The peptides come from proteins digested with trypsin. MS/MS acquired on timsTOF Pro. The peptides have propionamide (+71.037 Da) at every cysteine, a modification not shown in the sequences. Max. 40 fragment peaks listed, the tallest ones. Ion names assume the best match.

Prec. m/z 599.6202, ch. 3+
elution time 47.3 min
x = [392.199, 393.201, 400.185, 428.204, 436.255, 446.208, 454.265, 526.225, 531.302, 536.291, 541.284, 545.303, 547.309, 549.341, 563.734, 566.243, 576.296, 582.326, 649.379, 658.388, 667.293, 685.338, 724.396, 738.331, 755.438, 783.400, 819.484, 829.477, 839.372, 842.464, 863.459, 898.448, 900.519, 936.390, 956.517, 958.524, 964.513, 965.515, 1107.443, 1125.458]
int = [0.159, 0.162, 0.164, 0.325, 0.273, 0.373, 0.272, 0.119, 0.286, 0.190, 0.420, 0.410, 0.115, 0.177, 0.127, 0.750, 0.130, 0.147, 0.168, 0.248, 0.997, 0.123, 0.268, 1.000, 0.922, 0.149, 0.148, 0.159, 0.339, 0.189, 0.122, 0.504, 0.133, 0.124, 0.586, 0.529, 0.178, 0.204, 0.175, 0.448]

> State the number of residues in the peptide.
17 amino acid residues.

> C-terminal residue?
The residue is lysine (K).

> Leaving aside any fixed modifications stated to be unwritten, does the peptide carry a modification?
No, there is none to report.

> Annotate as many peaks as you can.
| m/z | ion |
|---|---|
| 392.199 | y3 |
| 566.243 | y4 |
| 667.293 | y5 |
| 738.331 | y6 |
| 839.372 | y7 |
| 1125.458 | y11 |
| 783.400 | y15 2+ |
| 446.208 | b4 |
| 936.390 | y8-H2O |
| 1107.443 | y11-H2O |
| 428.204 | b4-H2O |
| 541.284 | b5-H2O |

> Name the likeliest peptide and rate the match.
GCITIIGGGDTATCCAK (high)

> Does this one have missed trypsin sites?
Missed sites: 0.

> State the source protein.
Phosphoglycerate kinase 1 (PGK1, P00558), residues 366 to 382.